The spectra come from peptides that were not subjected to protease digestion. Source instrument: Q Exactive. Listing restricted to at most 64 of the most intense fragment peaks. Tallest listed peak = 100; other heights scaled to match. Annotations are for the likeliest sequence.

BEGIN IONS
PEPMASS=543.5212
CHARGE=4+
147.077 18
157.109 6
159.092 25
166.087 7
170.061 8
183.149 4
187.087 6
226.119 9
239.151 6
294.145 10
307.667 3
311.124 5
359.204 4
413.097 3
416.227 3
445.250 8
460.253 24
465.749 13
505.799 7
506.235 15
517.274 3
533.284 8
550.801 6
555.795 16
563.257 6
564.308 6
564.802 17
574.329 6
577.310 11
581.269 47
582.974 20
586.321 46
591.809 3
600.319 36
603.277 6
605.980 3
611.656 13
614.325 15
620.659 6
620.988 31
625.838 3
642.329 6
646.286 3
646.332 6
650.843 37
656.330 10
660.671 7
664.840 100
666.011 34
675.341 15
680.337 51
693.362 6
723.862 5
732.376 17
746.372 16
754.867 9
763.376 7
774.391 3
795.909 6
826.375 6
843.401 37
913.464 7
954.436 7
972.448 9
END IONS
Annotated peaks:
m/z 311.124: y2 +YE
m/z 581.269: y4 +RN
m/z 680.337: y5 +V
m/z 843.401: y6 +Y
m/z 972.448: y7 +E
m/z 763.376: y12^2+
m/z 359.204: b3 +RTT
m/z 460.253: b4 +T
m/z 646.332: b5 +W
m/z 774.391: b6 +Q
m/z 465.749: b7^2+ +R
m/z 564.802: b9^2+ +PT
m/z 600.319: b10^2+ +A
m/z 664.840: b11^2+ +E
m/z 746.372: b12^2+ +Y
m/z 795.909: b13^2+ +V
m/z 582.974: b14^3+ +R
m/z 620.988: b15^3+ +N
m/z 675.341: b16^3+ +Y
m/z 563.257: y4-H2O
m/z 826.375: y6-NH3
m/z 954.436: y7-H2O
m/z 754.867: y12-NH3^2+
m/z 913.464: b7-NH3
m/z 555.795: b9-H2O^2+
m/z 591.809: b10-NH3^2+
m/z 656.330: b11-NH3^2+
m/z 533.284: int(YVRN)
m/z 159.092: Imm-W
Peptide: RTTTWQRPTAEYVRNYE (0.99)
Modified residues: none
Calculated monoisotopic mass: 2170.0556 Da
Mass error: +0.1 ppm
Bonds covered: 13 of 16
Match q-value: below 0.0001
Precursor neutral mass: 2170.056 Da